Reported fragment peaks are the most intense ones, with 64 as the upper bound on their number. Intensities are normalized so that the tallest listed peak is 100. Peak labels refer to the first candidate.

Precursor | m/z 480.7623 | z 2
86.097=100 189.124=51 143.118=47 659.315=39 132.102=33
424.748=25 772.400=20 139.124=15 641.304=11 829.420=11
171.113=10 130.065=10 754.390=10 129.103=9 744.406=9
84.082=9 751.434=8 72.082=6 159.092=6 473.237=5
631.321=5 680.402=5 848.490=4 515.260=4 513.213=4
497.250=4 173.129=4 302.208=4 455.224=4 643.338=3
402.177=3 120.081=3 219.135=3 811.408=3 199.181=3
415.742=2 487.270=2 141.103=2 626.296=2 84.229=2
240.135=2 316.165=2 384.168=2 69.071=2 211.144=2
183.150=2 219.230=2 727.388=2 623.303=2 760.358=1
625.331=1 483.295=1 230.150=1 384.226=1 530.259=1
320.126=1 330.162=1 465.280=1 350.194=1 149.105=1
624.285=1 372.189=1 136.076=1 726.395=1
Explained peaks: 132.102 (y1), 189.124 (y2), 302.208 (y3), 372.189 (b4), 473.237 (b5), 659.315 (b6), 330.162 (b6++), 772.400 (b7), 829.420 (b8), 171.113 (y2-H2O), 240.135 (b2-H2O), 455.224 (b5-H2O), 641.304 (b6-H2O), 754.390 (b7-H2O), 811.408 (b8-H2O), 230.150 (a2), 631.321 (a6), 744.406 (a7), 402.177 (GGTW internal), 84.082 (immonium K-NH3), 86.097 (immonium L/I), 159.092 (immonium W)
Putative IDs:
- KEGGTWLGI, probability 99%
Molecular formula: C44H69N11O13
Bonds covered: 5 of 8
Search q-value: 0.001
Protein: Transport and Golgi organization protein 2 homolog (TANGO2, Q6ICL3)
Order taken from the database: K1-G4

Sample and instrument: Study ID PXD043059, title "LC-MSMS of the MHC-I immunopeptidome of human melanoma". The analysed material came from Homo sapiens. Measurement was carried out with no protease digestion. Analysis was carried out on orbitrap.